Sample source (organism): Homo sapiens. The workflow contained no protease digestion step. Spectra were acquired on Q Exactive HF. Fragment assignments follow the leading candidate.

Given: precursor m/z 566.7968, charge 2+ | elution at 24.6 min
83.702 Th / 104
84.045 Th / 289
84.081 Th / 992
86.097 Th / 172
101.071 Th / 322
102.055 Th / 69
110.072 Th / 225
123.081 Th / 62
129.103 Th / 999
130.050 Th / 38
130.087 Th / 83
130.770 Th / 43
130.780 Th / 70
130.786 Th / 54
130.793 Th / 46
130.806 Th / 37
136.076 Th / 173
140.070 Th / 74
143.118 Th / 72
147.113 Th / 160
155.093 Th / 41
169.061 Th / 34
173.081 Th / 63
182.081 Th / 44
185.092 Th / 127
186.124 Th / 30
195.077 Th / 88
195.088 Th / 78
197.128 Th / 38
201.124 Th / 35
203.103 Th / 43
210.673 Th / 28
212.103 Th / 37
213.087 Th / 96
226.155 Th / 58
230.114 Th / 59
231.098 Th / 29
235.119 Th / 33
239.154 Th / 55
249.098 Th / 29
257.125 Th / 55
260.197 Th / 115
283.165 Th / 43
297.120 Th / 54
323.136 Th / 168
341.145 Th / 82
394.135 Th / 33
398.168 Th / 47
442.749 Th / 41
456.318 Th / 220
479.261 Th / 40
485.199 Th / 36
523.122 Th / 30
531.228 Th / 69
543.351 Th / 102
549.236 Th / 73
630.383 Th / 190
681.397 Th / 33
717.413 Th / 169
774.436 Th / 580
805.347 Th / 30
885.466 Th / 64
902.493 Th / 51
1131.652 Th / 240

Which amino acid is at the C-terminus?
Lysine (K).

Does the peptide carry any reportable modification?
Negative.

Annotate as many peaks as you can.
y1 +K 147.113, y2 +L 260.197, y4 +PV 456.318, y5 +S 543.351, y6 +S 630.383, y7 +S 717.413, y8 +G 774.436, y9 +Q 902.493, b2 +ET 231.098, y1-H2O 129.103, y1-NH3 130.087, y9-NH3 885.466, y9-H2O++ 442.749, b2-H2O 213.087, b3-H2O 341.145, b4-H2O 398.168, b5-H2O 485.199, a1 102.055, a2 203.103, immonium E-H2O 84.045, immonium K-NH3 84.081, immonium L/I 86.097, immonium Q 101.071

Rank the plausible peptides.
ETQGSSSPVLK
Match confidence: 0.99
Other contenders: none found

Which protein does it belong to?
Bridge-like lipid transfer protein family member 2 (BLTP2, Q14667), residues 395 to 405.

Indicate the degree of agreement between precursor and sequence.
The expected m/z is 566.7959, making the error +1.7 ppm.

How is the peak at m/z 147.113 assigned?
For m/z 147.113, the assignment is y1: the last residue (K), charge 1+.